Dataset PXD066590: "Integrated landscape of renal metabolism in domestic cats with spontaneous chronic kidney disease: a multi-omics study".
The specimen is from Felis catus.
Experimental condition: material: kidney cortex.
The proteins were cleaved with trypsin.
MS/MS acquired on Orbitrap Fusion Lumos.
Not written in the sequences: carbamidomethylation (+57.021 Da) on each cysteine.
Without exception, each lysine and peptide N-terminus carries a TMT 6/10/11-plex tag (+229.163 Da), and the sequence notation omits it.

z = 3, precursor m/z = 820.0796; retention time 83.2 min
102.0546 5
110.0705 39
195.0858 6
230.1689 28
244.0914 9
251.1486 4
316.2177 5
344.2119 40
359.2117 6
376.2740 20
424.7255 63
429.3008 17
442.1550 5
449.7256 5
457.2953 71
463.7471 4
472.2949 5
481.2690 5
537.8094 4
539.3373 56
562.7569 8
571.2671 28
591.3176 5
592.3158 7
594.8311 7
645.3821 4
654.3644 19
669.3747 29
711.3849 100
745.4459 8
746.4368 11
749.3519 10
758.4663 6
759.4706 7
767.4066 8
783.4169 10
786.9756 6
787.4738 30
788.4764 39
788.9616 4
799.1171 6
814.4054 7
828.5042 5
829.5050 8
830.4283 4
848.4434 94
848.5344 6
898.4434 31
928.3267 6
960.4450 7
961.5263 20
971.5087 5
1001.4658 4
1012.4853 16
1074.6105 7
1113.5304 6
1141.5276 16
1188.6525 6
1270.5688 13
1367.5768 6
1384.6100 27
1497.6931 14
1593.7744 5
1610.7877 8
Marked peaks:
m/z 376.2740: y1 +K
m/z 539.3373: y2 +Y
m/z 654.3644: y3 +D
m/z 711.3849: y4 +G
m/z 848.4434: y5 +H
m/z 424.7255: y5²⁺
m/z 961.5263: y6 +I
m/z 481.2690: y6²⁺
m/z 1074.6105: y7 +L
m/z 537.8094: y7²⁺
m/z 1188.6525: y8 +N
m/z 594.8311: y8²⁺
m/z 1001.4658: y15²⁺
m/z 344.2119: b1 +N
m/z 457.2953: b2 +L
m/z 669.3747: b4 +PD
m/z 783.4169: b5 +N
m/z 898.4434: b6 +D
m/z 1012.4853: b7 +N
m/z 1141.5276: b8 +E
m/z 1270.5688: b9 +E
m/z 1384.6100: b10 +N
m/z 1497.6931: b11 +L
m/z 1610.7877: b12 +I
m/z 960.4450: b15²⁺ +HGD
m/z 830.4283: y5-H2O
m/z 1367.5768: b10-NH3
m/z 316.2177: a1
m/z 429.3008: a2
m/z 1113.5304: a8
m/z 814.4054: precursor-NH3³⁺
m/z 195.0858: internal HG
m/z 244.0914: internal NE
m/z 251.1486: internal IH
m/z 442.1550: internal PDND
m/z 102.0546: imm(E)
m/z 110.0705: imm(H)
m/z 230.1689: intact tag
Sequences that fit:
1) NLPDNDNEENLIHGDYK (prob. 99%)
Modified residues: only the fixed ones | Monoisotopic mass: 2457.2178 Da | Error: -0.3 ppm | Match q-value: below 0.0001 | Species: Felis catus | Neutral mass: 2457.217 Da